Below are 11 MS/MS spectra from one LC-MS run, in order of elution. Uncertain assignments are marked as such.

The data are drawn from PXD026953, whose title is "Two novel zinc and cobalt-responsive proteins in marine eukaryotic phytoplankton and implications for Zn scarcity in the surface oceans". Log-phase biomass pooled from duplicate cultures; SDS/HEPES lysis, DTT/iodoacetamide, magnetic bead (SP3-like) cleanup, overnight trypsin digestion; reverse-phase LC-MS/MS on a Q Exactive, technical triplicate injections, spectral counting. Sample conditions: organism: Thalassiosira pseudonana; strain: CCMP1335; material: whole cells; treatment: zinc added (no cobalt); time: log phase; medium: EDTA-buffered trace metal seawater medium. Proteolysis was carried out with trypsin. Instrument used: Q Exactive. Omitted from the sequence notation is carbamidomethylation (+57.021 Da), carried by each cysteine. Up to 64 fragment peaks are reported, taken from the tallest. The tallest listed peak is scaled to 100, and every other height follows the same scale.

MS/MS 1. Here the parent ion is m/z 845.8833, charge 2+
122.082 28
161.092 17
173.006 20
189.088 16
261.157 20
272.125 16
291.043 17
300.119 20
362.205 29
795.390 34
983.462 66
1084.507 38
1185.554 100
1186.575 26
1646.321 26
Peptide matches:
1. TSTSETTSTSSSTATGGK | high
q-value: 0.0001
Annotation:
1185.554 → y13
983.462 → y11
1084.507 → y12
795.390 → y9
362.205 → y4
261.157 → y3
161.092 → a2
272.125 → b3-H2O
189.088 → b2

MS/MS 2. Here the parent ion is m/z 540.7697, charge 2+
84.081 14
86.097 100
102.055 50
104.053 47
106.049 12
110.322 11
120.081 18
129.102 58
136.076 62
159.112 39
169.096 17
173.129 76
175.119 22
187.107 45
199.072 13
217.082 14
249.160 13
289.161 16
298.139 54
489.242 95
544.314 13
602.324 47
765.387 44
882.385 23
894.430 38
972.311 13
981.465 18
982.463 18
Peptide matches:
1. VSEYIAENR | very high
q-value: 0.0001
Annotation:
86.097 → immonium L/I
489.242 → y4
136.076 → immonium Y
298.139 → b3-H2O
102.055 → immonium E
602.324 → y5
187.107 → b2
765.387 → y6
159.112 → a2
894.430 → y7
175.119 → y1
981.465 → y8
982.463 → y8 isotope
169.096 → b2-H2O
289.161 → y2
217.082 → int. SE
199.072 → int. SE-H2O

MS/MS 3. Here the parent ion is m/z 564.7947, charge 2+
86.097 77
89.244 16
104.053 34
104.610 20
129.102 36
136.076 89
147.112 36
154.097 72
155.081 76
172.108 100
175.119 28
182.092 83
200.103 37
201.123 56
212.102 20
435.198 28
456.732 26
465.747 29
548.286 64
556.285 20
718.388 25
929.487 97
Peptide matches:
1. QAPNGILCQK | very high
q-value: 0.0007
Annotation:
172.108 → a2
929.487 → y8
182.092 → b2-H2O
86.097 → immonium L/I
548.286 → y4
200.103 → b2
129.102 → y1-H2O
147.112 → y1
435.198 → y3
456.732 → y8-NH3^2+
718.388 → y6
212.102 → int. PN
556.285 → prec-NH3^2+

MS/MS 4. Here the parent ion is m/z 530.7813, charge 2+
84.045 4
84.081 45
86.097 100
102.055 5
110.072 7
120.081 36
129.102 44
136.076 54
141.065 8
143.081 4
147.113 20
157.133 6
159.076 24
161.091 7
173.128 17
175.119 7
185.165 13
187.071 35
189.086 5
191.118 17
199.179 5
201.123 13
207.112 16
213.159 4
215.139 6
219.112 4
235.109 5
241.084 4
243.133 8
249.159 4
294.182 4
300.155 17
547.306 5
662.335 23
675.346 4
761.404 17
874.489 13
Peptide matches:
1. GELVDSEALK | very high
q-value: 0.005
Annotation:
86.097 → immonium L/I
84.081 → immonium K-NH3
129.102 → y1-H2O
187.071 → b2
159.076 → a2
662.335 → y6
147.113 → y1
300.155 → b3
761.404 → y7
874.489 → y8
185.165 → int. LV-CO
243.133 → int. EL
215.139 → int. EL-CO
102.055 → immonium E
547.306 → y5
213.159 → int. LV
84.045 → immonium E-H2O

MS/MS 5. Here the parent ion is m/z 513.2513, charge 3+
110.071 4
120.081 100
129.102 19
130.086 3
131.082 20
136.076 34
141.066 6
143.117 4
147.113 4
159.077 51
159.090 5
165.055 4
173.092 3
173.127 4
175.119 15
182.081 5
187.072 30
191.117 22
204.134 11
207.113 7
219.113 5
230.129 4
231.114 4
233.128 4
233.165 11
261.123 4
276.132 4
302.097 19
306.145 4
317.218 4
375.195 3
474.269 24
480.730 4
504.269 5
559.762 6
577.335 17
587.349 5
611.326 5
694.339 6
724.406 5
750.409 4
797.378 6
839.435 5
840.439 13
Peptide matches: not identified

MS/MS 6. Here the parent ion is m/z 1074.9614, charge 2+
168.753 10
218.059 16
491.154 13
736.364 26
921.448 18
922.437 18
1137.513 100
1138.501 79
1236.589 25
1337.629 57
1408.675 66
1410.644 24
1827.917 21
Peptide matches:
1. CGGTDSYATVTDANGEEVFR | high
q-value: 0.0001
Annotation:
1137.513 → y10
1408.675 → y13
1337.629 → y12
736.364 → y6
1236.589 → y11
921.448 → y8
218.059 → b2
491.154 → b5

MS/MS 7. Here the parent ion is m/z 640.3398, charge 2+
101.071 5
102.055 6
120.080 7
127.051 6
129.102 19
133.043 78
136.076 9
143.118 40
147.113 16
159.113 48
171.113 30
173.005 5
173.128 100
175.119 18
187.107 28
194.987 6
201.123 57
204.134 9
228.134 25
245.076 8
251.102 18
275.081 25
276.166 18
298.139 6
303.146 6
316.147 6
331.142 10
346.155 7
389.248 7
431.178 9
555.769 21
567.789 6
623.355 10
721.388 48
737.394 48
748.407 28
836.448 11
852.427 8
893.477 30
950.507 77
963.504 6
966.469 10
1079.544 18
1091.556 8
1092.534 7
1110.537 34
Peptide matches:
1. TVLNMPYASVGK | very high
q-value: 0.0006
Annotation:
173.128 → a2
201.123 → b2
721.388 → y7
187.107 → y2-NH3
129.102 → y1-H2O
1079.544 → y10
147.113 → y1
966.469 → y9
204.134 → y2
136.076 → immonium Y
852.427 → y8
Another precursor seems to contribute: GLCGGVNSFITR (2+, m/z 640.82): b2 171.113, y1 175.119, y2 276.166, b3 331.142, y3 389.248, y5 623.355, y6 737.394, y8 893.477, y9 950.507, y10 1110.537

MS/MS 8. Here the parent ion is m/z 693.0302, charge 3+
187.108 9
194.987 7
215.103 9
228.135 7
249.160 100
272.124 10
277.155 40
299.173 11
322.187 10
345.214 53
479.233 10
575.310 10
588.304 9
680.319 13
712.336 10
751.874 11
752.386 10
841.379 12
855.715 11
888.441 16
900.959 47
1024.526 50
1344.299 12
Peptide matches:
1. YLANLAVNGHPPELGADPTK | high
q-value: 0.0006
Annotation:
249.160 → a2
345.214 → y3
1024.526 → y10
900.959 → y18^2+
277.155 → b2
751.874 → y15^2+
575.310 → b5
588.304 → y6
228.135 → int. NL

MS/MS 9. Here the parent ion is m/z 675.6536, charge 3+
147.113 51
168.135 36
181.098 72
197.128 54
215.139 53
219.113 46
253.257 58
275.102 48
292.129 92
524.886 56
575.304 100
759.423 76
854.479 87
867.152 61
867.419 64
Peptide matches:
1. YQDMADKDLDAAIVAEEK | low
Annotation:
575.304 → y5
292.129 → b2
759.423 → y7
867.419 → y16^2+
147.113 → y1
275.102 → b2-NH3

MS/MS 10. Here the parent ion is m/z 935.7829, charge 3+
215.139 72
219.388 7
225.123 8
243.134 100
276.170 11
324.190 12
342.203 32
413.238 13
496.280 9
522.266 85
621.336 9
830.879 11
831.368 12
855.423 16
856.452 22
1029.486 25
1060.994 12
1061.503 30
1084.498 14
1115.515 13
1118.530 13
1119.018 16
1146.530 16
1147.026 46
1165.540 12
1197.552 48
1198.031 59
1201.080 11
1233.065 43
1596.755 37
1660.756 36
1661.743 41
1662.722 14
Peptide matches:
1. ELVATGNGGAFKPGFQM[Oxidation]GGDFSVPSYR | high
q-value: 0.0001
Annotation:
243.134 → b2
522.266 → y4
215.139 → a2
1660.756 → y15
342.203 → b3
1061.503 → y20^2+ isotope
1146.530 → y22^2+
855.423 → y7
1084.498 → y10
413.238 → b4
1060.994 → y20^2+
324.190 → b3-H2O
276.170 → int. FK
830.879 → y15^2+
496.280 → b5-H2O
621.336 → y5
225.123 → b2-H2O

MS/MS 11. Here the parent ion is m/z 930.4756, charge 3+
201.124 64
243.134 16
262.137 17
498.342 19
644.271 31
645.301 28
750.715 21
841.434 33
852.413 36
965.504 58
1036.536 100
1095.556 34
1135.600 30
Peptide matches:
1. SLVEDTPVPCTGIDGLVALTM[Oxidation]SLAADK | high
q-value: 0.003
Annotation:
1036.536 → y10
201.124 → b2
965.504 → y9
852.413 → y8
841.434 → b8
644.271 → int. PCTGID
1135.600 → y11
645.301 → b6
262.137 → y2